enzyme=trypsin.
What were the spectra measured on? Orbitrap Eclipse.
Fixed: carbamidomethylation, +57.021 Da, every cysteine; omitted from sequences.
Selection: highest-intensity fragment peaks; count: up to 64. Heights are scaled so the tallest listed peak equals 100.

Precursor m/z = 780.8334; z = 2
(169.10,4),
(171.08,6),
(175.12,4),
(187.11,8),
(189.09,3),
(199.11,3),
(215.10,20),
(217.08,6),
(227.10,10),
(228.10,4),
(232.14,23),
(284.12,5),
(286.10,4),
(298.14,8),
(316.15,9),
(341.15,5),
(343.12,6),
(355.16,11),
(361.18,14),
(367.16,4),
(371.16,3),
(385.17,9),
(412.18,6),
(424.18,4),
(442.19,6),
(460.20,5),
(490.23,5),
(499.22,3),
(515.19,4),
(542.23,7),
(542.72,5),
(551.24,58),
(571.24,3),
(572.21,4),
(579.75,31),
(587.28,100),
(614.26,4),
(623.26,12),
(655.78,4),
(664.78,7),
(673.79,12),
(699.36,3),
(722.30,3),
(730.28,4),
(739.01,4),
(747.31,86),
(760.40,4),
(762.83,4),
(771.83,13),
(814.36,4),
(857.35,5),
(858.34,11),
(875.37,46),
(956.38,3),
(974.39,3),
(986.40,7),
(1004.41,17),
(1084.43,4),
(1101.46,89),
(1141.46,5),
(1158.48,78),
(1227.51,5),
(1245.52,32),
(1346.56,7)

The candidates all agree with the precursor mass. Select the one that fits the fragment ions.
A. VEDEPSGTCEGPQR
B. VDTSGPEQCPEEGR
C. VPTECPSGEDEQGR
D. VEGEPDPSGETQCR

Answer: B

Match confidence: 99%
Ion assignments:
y5: 587.28
y9: 1101.46
y6: 747.31
y10: 1158.48
y9(2+): 551.24
y7: 875.37
y11: 1245.52
y10(2+): 579.75
y2: 232.14
b2: 215.10
y8: 1004.41
y3: 361.18
p-18(2+): 771.83
y11(2+): 623.26
y12(2+): 673.79
y7-17: 858.34
internal PEQ: 355.16
internal PE: 227.10
b3: 316.15
b4-18: 385.17
a2: 187.11
b3-18: 298.14
y12: 1346.56
y12-18(2+): 664.78
y8-18: 986.40
y9-18(2+): 542.23
b5-18: 442.19
internal GPEQ: 412.18
internal DT: 217.08
internal TS-18: 171.08
y9-17(2+): 542.72
internal GPE: 284.12
y10-17: 1141.46
b5: 460.20
y11-18: 1227.51
y7-18: 857.35
y4: 490.23
y1: 175.12
y6-17: 730.28
y11-18(2+): 614.26
internal PEQC: 515.19
y9-17: 1084.43
b8: 814.36
internal SGPE: 371.16
internal TS: 189.09
y13-18(2+): 722.30
b9: 974.39
b9-18: 956.38
internal PE-28: 199.11
y10-17(2+): 571.24